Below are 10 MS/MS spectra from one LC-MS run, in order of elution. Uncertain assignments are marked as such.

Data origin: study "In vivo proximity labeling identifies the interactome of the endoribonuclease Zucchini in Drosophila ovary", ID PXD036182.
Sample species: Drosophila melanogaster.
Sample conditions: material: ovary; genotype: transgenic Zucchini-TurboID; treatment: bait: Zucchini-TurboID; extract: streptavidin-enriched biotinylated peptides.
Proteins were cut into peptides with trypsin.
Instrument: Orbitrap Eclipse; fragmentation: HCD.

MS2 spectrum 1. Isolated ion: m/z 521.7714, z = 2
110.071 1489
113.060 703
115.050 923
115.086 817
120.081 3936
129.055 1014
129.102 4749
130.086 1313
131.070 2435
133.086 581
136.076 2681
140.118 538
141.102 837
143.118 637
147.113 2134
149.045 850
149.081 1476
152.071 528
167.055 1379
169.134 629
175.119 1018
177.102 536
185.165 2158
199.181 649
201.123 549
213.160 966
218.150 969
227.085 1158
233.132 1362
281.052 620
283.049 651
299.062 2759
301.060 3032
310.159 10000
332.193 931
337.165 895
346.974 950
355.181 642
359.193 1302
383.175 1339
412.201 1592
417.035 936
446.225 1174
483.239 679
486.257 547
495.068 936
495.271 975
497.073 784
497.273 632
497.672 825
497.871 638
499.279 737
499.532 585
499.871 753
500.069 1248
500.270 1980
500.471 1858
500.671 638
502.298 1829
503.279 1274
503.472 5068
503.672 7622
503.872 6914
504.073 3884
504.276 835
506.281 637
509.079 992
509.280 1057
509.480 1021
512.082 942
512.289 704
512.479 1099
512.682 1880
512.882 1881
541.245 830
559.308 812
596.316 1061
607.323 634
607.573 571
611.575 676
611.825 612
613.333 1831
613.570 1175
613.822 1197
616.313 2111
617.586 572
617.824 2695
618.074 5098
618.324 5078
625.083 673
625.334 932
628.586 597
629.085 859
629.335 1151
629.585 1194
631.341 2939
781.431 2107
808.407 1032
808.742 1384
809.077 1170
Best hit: GK(bio)EGINAK (40%); or something unlisted (60%)
Peak assignments:
129.102	y1-H2O
631.341	y6
147.113	y1
613.333	y6-H2O
502.298	y5
412.201	b2
130.086	y1-NH3
218.150	y2
332.193	y3
541.245	b3
201.123	y2-NH3

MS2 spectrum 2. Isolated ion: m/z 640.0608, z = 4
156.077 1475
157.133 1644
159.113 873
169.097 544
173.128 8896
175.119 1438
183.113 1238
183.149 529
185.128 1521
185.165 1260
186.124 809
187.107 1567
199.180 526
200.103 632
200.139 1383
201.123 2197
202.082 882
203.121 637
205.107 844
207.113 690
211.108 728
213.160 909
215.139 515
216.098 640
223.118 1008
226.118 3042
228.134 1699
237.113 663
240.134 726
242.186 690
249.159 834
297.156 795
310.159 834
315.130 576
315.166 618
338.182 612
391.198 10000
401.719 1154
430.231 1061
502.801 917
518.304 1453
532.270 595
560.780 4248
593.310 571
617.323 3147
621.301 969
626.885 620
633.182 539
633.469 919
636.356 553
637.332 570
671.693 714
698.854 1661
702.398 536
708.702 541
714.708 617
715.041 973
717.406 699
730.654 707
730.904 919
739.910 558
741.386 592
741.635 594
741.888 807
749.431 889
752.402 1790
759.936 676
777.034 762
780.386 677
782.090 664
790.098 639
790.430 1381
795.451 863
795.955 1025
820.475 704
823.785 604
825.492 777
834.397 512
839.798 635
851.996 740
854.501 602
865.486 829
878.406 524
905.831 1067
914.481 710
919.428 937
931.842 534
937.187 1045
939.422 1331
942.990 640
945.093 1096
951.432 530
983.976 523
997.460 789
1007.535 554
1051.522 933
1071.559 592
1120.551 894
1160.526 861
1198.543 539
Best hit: LNSFEKDYYYIGASRNLGC(cam)SAK at M+1 (90%)
PTMs: carbamidomethylation on C19
Theoretical neutral mass: 2555.2115 Da
Peak assignments:
560.780	y11++
617.323	y12++
201.123	y2-NH3
228.134	b2
698.854	y13++
200.139	a2
919.428	y16++
1120.551	y11
1160.526	b9
297.156	b3-H2O
997.460	b8
777.034	y20+++
211.108	b2-NH3
780.386	y14++
216.098	int. GAS
315.166	b3
532.270	y10++
834.397	b7

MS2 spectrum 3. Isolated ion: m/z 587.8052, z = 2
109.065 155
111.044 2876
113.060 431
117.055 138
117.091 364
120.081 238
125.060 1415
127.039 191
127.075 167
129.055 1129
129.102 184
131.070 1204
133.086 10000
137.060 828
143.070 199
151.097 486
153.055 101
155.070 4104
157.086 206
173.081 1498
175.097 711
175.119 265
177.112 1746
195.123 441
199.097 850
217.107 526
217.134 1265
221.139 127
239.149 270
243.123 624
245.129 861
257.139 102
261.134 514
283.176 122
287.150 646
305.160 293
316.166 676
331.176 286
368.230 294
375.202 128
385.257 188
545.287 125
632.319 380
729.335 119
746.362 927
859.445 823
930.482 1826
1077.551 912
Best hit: PFALNSC(cam)PLR (99%)
PTMs: carbamidomethylation on C7
Theoretical neutral mass: 1173.5965 Da
Precursor mass error: -0.5 ppm
Peak assignments:
930.482	y8
217.134	a2
746.362	y6
1077.551	y9
245.129	b2
859.445	y7
316.166	b3
632.319	y5
368.230	y3-NH3
175.119	y1
120.081	F immonium
385.257	y3
545.287	y4
729.335	y6-NH3

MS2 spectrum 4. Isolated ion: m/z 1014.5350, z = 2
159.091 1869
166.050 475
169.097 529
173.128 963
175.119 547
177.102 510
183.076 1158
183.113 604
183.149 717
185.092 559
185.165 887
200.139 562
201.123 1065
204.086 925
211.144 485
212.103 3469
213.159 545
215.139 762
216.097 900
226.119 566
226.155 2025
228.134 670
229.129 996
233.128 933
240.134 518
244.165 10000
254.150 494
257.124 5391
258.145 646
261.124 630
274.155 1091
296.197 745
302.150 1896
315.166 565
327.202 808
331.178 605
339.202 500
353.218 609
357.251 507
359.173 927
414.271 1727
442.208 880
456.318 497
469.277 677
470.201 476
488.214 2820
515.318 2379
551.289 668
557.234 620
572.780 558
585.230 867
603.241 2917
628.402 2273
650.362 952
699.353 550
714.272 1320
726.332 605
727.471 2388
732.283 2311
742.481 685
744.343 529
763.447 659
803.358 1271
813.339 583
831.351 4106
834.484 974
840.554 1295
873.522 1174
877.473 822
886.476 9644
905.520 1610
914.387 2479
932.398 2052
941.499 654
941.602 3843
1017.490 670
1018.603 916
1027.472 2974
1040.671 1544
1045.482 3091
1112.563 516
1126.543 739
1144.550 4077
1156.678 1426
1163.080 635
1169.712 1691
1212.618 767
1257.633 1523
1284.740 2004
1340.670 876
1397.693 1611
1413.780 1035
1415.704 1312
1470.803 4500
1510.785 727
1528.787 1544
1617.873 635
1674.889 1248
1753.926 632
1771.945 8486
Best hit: (cam)-AQPGFGEDEVTIVLTGLPK (70%); or something unlisted (30%)
Peak assignments:
244.165	y2
886.476	y17++
1771.945	y17
257.124	b2
1470.803	y14
941.602	y9
603.241	int. PGFGED
488.214	int. PGFGE
727.471	y7
515.318	y5
628.402	y6
226.155	y2-H2O
1284.740	y12
302.150	int. PGF
414.271	y4
1169.712	y11
1040.671	y10
840.554	y8
1674.889	y16
201.123	int. VT
1413.780	y13
229.129	a2
173.128	int. VT-CO
359.173	int. PGFG
185.165	int. IV-CO
877.473	y17-H2O++
215.139	int. TI
183.149	int. LP-CO
941.499	y18-H2O++
1617.873	y15
1753.926	y17-H2O
183.113	int. VT-H2O
226.119	int. QP
213.159	int. IV
357.251	y3
211.144	int. LP

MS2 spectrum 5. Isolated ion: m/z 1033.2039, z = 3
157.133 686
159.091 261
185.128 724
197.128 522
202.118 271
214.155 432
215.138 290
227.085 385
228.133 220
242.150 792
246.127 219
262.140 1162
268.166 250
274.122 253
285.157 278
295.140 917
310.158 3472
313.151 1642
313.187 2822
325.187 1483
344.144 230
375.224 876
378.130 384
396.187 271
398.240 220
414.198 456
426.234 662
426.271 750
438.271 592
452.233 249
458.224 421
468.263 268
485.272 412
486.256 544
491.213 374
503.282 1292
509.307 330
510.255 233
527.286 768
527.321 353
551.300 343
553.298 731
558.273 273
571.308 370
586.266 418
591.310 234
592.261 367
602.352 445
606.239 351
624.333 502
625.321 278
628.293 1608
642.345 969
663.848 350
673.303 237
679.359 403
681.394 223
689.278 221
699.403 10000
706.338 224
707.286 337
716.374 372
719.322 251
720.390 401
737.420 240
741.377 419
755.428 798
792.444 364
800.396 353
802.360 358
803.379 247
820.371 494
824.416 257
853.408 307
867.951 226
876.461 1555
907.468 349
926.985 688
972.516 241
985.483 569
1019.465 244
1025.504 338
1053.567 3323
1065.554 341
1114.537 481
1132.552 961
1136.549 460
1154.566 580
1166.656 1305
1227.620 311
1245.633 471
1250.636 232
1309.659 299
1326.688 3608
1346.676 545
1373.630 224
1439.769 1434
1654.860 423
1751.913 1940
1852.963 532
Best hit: ALQLTDIDDFITPSQIC(cam)IK(bio)PVQIDK (90%)
PTMs: carbamidomethylation on C17 and biotinylation on K19
Theoretical neutral mass: 3096.5875 Da
Precursor mass error: +0.8 ppm
Peak assignments:
699.403	y6
1326.688	y9
1053.567	y7
313.187	b3
1751.913	y13
313.151	int. PSQ
628.293	int. C(cam)IK(bio)
876.461	y13++
325.187	int. PVQ
1439.769	y10
1166.656	y8
503.282	y4
262.140	y2
642.345	b6
1132.552	b10
295.140	int. PSQ-H2O
375.224	y3
755.428	b7
242.150	int. LQ
527.286	y7++
426.271	b4
553.298	int. PVQID
185.128	b2
926.985	y14++
157.133	a2
426.234	int. PSQI
438.271	int. PVQI
985.483	b9
1346.676	b12
486.256	y4-NH3
1852.963	y14
197.128	int. PV
624.333	b6-H2O
1114.537	b10-H2O
1245.633	b11
414.198	int. TPSQ
602.352	y5
214.155	int. LQ-CO
1654.860	y12
458.224	int. QLTD
741.377	int. IC(cam)IK(bio)
586.266	int. PSQIC(cam)
485.272	y4-H2O
679.359	int. K(bio)PVQ
720.390	y10++
378.130	int. DDF
491.213	int. IDDF
527.321	b5
663.848	y9++
551.300	int. K(bio)PV
509.307	b5-H2O
1227.620	b11-H2O
1309.659	y9-NH3
215.138	int. LT
625.321	b6-NH3
468.263	int. IK(bio)
274.122	int. IC(cam)
452.233	int. K(bio)P
737.420	b7-H2O
344.144	int. DID
867.951	y13-NH3++
681.394	y6-H2O
228.133	int. VQ
246.127	int. IC(cam)-CO

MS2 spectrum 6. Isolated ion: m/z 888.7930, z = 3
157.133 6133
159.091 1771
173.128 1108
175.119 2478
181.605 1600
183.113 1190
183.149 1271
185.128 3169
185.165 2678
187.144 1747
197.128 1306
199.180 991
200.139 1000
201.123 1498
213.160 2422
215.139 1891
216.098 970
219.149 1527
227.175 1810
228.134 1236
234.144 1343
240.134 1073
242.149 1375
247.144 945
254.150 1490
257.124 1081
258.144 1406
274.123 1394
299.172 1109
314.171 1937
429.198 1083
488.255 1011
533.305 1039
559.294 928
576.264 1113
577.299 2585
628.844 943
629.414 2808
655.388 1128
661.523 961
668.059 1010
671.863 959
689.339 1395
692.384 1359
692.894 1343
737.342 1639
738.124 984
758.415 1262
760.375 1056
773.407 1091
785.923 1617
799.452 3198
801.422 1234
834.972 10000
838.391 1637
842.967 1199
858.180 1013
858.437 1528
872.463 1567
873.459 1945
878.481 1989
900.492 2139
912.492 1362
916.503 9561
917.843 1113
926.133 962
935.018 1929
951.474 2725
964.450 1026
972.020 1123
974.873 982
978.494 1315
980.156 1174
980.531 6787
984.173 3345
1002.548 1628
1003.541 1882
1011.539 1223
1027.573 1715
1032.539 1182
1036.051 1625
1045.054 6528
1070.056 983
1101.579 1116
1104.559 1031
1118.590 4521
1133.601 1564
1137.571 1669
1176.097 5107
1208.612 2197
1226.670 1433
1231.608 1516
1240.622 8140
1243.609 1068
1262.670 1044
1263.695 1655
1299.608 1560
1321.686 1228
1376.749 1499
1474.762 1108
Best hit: AIEDFEQYATLNIERLGEIIGNR (99%)
PTMs: none
Theoretical neutral mass: 2663.3555 Da
Precursor mass error: +0.6 ppm
Peak assignments:
834.972	y15++
916.503	y16++
1240.622	y21++
980.531	y17++
1045.054	y18++
157.133	a2
1176.097	y20++
1118.590	y19++
799.452	y14++
185.128	b2
175.119	y1
314.171	b3
1036.051	y18-H2O++
1231.608	y21-H2O++
692.384	y12++
758.415	y7
972.020	y17-NH3++
576.264	b5
429.198	b4

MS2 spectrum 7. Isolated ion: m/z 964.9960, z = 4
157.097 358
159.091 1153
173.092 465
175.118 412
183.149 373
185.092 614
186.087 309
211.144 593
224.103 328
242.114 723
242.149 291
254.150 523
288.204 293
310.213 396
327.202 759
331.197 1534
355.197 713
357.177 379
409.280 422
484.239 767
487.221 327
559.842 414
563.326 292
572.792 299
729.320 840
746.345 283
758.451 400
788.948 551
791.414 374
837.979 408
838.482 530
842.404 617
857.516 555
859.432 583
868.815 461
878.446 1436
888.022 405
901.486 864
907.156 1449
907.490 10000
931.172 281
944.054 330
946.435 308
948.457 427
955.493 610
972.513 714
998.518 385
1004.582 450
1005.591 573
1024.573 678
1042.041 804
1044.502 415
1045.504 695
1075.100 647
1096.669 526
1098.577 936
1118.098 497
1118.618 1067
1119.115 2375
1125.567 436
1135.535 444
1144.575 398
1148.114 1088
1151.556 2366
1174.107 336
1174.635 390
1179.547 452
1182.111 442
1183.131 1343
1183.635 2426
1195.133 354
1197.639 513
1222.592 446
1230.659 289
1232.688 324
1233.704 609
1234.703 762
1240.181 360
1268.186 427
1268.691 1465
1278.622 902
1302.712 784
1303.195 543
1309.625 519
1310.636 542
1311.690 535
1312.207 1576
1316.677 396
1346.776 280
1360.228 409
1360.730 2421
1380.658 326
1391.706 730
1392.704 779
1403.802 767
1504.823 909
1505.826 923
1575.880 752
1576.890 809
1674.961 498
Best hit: QDLFNQLIPTFLGNHPNSNVILASAWSSNNFQLR at M+1 (90%)
PTMs: none
Theoretical neutral mass: 3854.9493 Da
Peak assignments:
1151.556	y9
878.446	y7
159.091	W immonium
729.320	b6-NH3
972.513	b8
842.404	b7-NH3
955.493	b8-NH3
859.432	b7
1310.636	y11 isotope
1309.625	y11
1222.592	y10
1182.111	b21++
1125.567	b20++
948.457	y8-NH3
175.118	y1
357.177	b3
791.414	y6
487.221	b4-NH3
1380.658	y12
288.204	y2
563.326	y4
746.345	b6

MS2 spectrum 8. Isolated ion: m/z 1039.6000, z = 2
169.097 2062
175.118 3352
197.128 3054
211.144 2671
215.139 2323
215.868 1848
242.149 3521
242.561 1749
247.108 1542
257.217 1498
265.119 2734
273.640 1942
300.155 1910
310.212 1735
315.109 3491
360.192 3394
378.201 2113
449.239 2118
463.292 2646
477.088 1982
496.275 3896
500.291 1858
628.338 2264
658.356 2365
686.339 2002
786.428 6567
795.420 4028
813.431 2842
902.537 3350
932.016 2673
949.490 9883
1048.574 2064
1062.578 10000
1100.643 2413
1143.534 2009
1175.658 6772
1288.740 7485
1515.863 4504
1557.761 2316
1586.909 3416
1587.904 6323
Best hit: ITYIAGGLLLIYPAMALQR at M+1 (99%)
PTMs: none
Theoretical neutral mass: 2076.1806 Da
Peak assignments:
1062.578	y9
949.490	y8
1288.740	y11
1175.658	y10
786.428	y7
1587.904	y15 isotope
1515.863	y14
242.149	int. LQ
1586.909	y15
360.192	b3-H2O
175.118	y1
902.537	b9
197.128	b2-H2O
265.119	int. TY
932.016	y17++
658.356	b7-H2O
215.139	b2
449.239	int. TYIA
378.201	b3
169.097	int. PA
247.108	int. TY-H2O

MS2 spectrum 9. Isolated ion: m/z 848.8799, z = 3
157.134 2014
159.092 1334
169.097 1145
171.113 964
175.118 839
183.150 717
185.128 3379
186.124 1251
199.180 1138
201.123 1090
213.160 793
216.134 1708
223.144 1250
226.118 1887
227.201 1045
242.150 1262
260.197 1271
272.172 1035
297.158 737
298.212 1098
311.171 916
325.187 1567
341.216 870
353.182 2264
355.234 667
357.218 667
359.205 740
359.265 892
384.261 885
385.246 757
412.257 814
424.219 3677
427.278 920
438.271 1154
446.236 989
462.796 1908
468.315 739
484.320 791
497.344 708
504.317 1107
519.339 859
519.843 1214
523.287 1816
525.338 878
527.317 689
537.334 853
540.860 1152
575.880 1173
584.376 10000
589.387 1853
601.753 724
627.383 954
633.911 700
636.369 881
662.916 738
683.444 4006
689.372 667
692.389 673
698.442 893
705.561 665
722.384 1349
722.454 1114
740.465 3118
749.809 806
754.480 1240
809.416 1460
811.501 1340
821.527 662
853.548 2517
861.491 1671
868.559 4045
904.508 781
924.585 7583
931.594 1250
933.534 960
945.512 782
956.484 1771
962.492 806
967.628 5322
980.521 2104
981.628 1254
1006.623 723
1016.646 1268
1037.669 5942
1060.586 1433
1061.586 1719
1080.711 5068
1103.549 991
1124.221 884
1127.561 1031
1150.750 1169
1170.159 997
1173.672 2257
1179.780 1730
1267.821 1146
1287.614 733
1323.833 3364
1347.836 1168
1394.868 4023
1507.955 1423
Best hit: ALLSKGLGLAIIAGSVLVK(cam)VPQVLK (70%); or something unlisted (30%)
Peak assignments:
584.376	y5
924.585	b10
1037.669	b11
967.628	y8
1080.711	y9
868.559	y7
1394.868	y13
683.444	b7
185.128	b2
1323.833	y12
740.465	b8
853.548	b9
157.134	a2
462.796	b10++
226.118	int. PQ
1179.780	y10
216.134	int. SK
325.187	int. VPQ
1507.955	y14
260.197	y2
1016.646	y20++
242.150	int. GLA
186.124	int. KG
931.594	b19++
754.480	y14++
575.880	b12++
1150.750	b12
1347.836	b15-H2O
438.271	int. PQVL
540.860	y9++
722.454	b8-H2O
298.212	b3
201.123	int. LS
171.113	int. GL
427.278	b9++
359.265	y3
384.261	int. VK(cam)V
341.216	int. QVL
519.339	b11++
749.809	y22+++
213.160	int. VL
484.320	y8++
385.246	b4
497.344	int. VLVK(cam)
633.911	y11++
355.234	int. LGLA

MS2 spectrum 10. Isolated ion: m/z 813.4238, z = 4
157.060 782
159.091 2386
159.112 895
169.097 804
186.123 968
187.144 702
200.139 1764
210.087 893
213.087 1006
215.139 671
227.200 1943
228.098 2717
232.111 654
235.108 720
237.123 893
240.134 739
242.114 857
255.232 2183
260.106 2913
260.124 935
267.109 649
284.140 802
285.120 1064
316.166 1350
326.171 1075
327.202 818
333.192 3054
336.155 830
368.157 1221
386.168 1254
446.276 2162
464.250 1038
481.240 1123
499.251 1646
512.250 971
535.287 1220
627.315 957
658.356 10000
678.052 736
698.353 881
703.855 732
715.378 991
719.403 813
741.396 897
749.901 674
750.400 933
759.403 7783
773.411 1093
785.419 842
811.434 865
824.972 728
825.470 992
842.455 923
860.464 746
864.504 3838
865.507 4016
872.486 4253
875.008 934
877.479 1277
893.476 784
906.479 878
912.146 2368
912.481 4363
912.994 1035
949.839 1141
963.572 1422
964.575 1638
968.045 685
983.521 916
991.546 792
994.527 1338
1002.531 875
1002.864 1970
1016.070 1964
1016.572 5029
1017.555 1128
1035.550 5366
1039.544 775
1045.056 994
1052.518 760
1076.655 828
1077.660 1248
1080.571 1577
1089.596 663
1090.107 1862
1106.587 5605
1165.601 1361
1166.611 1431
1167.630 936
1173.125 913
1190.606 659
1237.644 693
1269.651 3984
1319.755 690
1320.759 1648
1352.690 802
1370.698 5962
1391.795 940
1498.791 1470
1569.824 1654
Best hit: GSTGTLGNFAK(cam)ATYAAIAKTYAYLTPDLWK (85%); or something unlisted (15%)
PTMs: carbamidomethylation on K11
Theoretical neutral mass: 3249.6710 Da
Precursor mass error: -1.5 ppm
Peak assignments:
658.356	y5
759.403	y6
1370.698	y11
1106.587	y9
1035.550	y8
912.481	y24+++ isotope
872.486	y7
1269.651	y10
333.192	y2
228.098	b3-H2O
159.091	W immonium
912.146	y24+++
446.276	y3
1002.864	y27+++ isotope
200.139	int. AK
1569.824	y13
499.251	b6-H2O
1080.571	y19++
1498.791	y12
316.166	y2-NH3
994.527	y17++
877.479	y15++
386.168	b5-H2O
949.839	y25+++
326.171	int. PDL
285.120	b4-H2O
464.250	int. AKTY
912.994	y16++
213.087	int. PD
1045.056	y18++
512.250	int. PDLW
260.124	int. TGT
750.400	y12++ isotope
983.521	y26+++
1173.125	y20++
741.396	y6-H2O
1002.531	y27+++
242.114	int. TGT-H2O
785.419	y13++
336.155	int. ATY
327.202	int. AAIA
1352.690	y11-H2O
235.108	int. YA
187.144	int. TL-CO
1237.644	b24-H2O++
749.901	y12++
215.139	int. TL